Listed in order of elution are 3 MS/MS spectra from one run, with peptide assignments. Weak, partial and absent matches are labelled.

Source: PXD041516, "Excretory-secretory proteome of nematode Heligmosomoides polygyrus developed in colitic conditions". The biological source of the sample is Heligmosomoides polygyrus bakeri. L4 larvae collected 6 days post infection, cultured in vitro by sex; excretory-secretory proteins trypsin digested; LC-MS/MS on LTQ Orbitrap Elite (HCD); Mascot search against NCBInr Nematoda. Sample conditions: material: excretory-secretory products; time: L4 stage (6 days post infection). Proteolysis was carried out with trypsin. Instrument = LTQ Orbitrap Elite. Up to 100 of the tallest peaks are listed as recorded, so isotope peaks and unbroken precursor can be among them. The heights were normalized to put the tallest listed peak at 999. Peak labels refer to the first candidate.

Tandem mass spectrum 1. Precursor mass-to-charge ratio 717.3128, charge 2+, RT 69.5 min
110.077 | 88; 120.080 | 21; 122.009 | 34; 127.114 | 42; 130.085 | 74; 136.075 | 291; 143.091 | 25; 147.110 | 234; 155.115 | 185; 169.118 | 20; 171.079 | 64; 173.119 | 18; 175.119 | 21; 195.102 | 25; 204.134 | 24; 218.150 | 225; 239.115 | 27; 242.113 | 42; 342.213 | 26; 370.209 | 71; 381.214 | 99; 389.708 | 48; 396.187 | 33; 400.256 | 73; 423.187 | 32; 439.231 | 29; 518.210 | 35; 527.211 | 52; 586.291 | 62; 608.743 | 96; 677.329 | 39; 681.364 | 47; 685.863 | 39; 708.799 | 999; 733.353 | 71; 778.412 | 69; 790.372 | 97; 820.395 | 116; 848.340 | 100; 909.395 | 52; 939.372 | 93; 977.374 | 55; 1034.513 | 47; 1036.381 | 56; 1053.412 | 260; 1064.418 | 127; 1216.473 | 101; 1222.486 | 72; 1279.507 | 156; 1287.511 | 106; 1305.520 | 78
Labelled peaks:
  147.110 y1
  218.150 y2
  381.214 y3
  848.340 y7
  977.374 y8
  1064.418 y9
  1222.486 y11
  1279.507 y12
  370.209 b4
  733.353 b7
  790.372 b8
  939.372 b9
  1053.412 b10
  527.211 b10++
  1216.473 b11
  608.743 b11++
  1287.511 b12
  130.085 y1-NH3
  439.231 b5-H2O
  1036.381 b10-NH3
  518.210 b10-H2O++
  342.213 a4
  708.799 precursor-NH3++
  120.080 immonium F
  136.075 immonium Y
Rank 1: (+26)-KGSASEFGC(mmts)NYAK
Reliability: probable, 90%
Modified residues: an acetaldehyde adduct on the N-terminus and methylthio (MMTS) blocking on C9 | Neutral mass: 1432.611 Da

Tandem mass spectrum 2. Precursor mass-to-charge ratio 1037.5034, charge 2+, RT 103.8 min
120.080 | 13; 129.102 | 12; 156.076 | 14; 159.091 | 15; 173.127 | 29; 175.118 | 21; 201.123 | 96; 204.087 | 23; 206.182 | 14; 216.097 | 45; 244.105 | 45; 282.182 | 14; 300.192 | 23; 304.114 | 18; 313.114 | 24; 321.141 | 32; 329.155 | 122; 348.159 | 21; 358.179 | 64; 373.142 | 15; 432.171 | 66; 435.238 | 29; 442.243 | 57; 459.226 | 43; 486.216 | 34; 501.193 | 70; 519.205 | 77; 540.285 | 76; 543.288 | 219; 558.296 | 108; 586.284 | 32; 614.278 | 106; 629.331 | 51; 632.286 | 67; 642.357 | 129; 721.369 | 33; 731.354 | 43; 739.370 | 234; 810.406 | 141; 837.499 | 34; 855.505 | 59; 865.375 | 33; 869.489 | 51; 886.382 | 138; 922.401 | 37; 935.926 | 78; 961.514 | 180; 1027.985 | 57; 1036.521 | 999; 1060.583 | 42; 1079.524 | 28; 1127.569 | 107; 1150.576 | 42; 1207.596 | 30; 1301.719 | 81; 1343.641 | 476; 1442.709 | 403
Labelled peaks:
  175.118 y1
  329.155 y3
  442.243 y4
  543.288 y5
  642.357 y6
  869.489 y8
  1127.569 y10
  1343.641 y12
  1442.709 y13
  304.114 b3
  432.171 b4
  519.205 b5
  632.286 b6
  731.354 b7
  501.193 b5-H2O
  614.278 b6-H2O
  173.127 internal SI-CO
  201.123 internal SI
  216.097 internal QS
  282.182 internal SIV-H2O
  300.192 internal SIV
  486.216 internal EEQV
Rank 1: TSDQSIVSEEEQVVTIN(-nh3)GR
Reliability: likely, 75%
Neutral mass: 2072.992 Da

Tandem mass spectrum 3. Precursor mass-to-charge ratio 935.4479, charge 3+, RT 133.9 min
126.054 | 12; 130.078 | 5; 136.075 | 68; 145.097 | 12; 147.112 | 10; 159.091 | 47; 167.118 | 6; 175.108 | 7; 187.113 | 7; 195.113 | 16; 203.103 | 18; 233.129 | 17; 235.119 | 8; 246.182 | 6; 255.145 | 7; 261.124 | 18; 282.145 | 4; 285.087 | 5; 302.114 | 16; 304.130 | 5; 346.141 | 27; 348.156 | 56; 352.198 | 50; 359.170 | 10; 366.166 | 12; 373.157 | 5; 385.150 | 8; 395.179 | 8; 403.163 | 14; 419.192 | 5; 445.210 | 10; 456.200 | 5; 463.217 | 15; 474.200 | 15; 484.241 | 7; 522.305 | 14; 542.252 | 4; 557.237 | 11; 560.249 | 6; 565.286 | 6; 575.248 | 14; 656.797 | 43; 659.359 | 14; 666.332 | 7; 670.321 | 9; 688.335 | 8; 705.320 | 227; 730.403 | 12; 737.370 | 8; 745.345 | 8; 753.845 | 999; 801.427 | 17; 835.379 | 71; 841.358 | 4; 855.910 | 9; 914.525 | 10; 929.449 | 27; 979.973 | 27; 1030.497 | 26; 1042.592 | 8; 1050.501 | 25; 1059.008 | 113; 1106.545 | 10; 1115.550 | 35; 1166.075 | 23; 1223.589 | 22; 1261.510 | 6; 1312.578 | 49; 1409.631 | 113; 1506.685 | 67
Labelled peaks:
  255.145 y2
  352.198 y3
  522.305 y5
  659.359 y6
  730.403 y7
  914.525 y9
  855.910 y16++
  929.449 y17++
  979.973 y18++
  1030.497 y19++
  1059.008 y20++
  1115.550 y21++
  1166.075 y22++
  1223.589 y23++
  359.170 b3
  474.200 b4
  575.248 b5
  688.335 b6
  1050.501 y20-NH3++
  1106.545 y21-H2O++
  557.237 b5-H2O
  670.321 b6-H2O
  145.097 a2
  346.141 internal TFN(-nh3)
  385.150 internal WDT-H2O
  403.163 internal WDT
  159.091 immonium W
Rank 1: TAWDTLGTTFN(-nh3)DEAQQQLAAHGLPHV
Reliability: unlikely, 15%
Close rivals: TAWDTLGTTFNDEAQQ(-nh3)QLAAHGLPHV - unlikely, 5%; TAWDTLGTTFNDEAQQQ(-nh3)LAAHGLPHV - unlikely, 5%; TAWDTLGTTFNDEAQ(-nh3)QQLAAHGLPHV - unlikely, 5%
Too few site-determining ions to place the modification firmly.
Neutral mass: 2803.322 Da